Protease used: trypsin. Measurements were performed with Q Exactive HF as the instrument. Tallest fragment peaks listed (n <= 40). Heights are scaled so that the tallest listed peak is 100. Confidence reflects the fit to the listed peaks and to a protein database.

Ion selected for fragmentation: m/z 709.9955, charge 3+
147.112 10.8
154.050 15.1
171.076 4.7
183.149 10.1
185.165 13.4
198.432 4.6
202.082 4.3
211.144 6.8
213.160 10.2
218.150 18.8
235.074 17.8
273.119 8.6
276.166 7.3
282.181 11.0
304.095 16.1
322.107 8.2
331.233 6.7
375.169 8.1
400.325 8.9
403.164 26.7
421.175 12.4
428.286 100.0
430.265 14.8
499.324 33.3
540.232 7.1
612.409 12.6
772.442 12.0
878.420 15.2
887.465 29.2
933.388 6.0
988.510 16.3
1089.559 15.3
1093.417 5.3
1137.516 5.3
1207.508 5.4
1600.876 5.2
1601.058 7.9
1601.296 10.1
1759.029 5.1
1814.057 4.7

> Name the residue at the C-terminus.
K, lysine.

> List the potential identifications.
SM[Oxidation]SVVSNASC[Carbamidomethyl]TTN[Deamidated]C[Carbamidomethyl]LAPLAK
Confidence in the match: high, 99%
Also possible: none

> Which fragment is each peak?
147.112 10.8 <y1>
154.050 15.1 <unassigned>
171.076 4.7 <b2-CH4SO>
183.149 10.1 <int PL-CO>
185.165 13.4 <unassigned>
198.432 4.6 <unassigned>
202.082 4.3 <int SN>
211.144 6.8 <int PL>
213.160 10.2 <unassigned>
218.150 18.8 <y2>
235.074 17.8 <b2>
273.119 8.6 <int SNA>
276.166 7.3 <unassigned>
282.181 11.0 <int LAP>
304.095 16.1 <b3-H2O>
322.107 8.2 <b3>
331.233 6.7 <y3>
375.169 8.1 <unassigned>
400.325 8.9 <unassigned>
403.164 26.7 <b4-H2O>
421.175 12.4 <b4>
428.286 100.0 <y4>
430.265 14.8 <unassigned>
499.324 33.3 <y5>
540.232 7.1 <unassigned>
612.409 12.6 <y6>
772.442 12.0 <y7>
878.420 15.2 <unassigned>
887.465 29.2 <y8>
933.388 6.0 <unassigned>
988.510 16.3 <y9>
1089.559 15.3 <y10>
1093.417 5.3 <unassigned>
1137.516 5.3 <unassigned>
1207.508 5.4 <unassigned>
1600.876 5.2 <unassigned>
1601.058 7.9 <unassigned>
1601.296 10.1 <unassigned>
1759.029 5.1 <unassigned>
1814.057 4.7 <unassigned>

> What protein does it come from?
Glyceraldehyde-3-phosphate dehydrogenase (P20287), residues 144 to 163; number of other genes with the same peptide: 2.

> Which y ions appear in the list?
y1, y2, y3, y4, y5, y6, y7, y8, y9 and y10.

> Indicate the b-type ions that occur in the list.
b2, b3 and b4.